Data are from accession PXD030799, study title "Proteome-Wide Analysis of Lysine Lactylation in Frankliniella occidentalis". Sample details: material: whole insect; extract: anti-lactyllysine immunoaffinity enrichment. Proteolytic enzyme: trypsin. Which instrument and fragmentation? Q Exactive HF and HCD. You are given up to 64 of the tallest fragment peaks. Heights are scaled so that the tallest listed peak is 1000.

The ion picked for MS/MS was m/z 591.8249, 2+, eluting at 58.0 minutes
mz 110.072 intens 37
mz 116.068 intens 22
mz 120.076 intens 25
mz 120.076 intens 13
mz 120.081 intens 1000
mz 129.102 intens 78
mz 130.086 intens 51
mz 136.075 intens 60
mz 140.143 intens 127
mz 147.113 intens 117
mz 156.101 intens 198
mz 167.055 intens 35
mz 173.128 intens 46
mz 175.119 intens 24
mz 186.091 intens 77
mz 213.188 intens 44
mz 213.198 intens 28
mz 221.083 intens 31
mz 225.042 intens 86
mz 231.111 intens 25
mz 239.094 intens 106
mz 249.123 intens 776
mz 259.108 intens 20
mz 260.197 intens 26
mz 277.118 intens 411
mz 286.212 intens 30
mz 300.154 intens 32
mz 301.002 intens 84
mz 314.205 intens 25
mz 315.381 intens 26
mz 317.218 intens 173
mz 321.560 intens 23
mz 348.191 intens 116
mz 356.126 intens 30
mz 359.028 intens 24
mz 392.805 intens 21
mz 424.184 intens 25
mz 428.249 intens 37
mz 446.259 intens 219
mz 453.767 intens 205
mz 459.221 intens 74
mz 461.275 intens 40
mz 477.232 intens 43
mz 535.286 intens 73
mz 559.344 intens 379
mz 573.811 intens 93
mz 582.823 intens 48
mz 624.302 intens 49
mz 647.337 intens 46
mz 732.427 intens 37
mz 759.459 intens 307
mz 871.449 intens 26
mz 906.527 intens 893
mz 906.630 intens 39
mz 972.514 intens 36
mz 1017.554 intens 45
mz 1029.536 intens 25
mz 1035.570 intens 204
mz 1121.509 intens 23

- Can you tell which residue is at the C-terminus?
  Lysine [K].

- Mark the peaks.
  m/z 147.113: y1 +K
m/z 260.197: y2 +L
m/z 317.218: y3 +G
m/z 446.259: y4 +E
m/z 559.344: y5 +I
m/z 759.459: y6 +K[Lactyl]
m/z 906.527: y7 +F
m/z 453.767: y7^2+
m/z 1035.570: y8 +E
m/z 277.118: b2 +FE
m/z 424.184: b3 +F
m/z 624.302: b4 +K[Lactyl]
m/z 129.102: y1-H2O
m/z 130.086: y1-NH3
m/z 428.249: y4-H2O
m/z 1017.554: y8-H2O
m/z 259.108: b2-H2O
m/z 249.123: a2
m/z 582.823: p-H2O^2+
m/z 286.212: int(K[Lactyl]I-CO)
m/z 300.154: int(IEG)
m/z 314.205: int(K[Lactyl]I)
m/z 348.191: int(FK[Lactyl])
m/z 459.221: int(EFK[Lactyl]-H2O)
m/z 461.275: int(FK[Lactyl]I)
m/z 477.232: int(EFK[Lactyl])
m/z 120.081: immonium F

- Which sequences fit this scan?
  FEFK[Lactyl]IEGLK (confidence 0.90)

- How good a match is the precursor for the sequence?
  With a calculated m/z of 591.8239, the error comes to +1.7 ppm.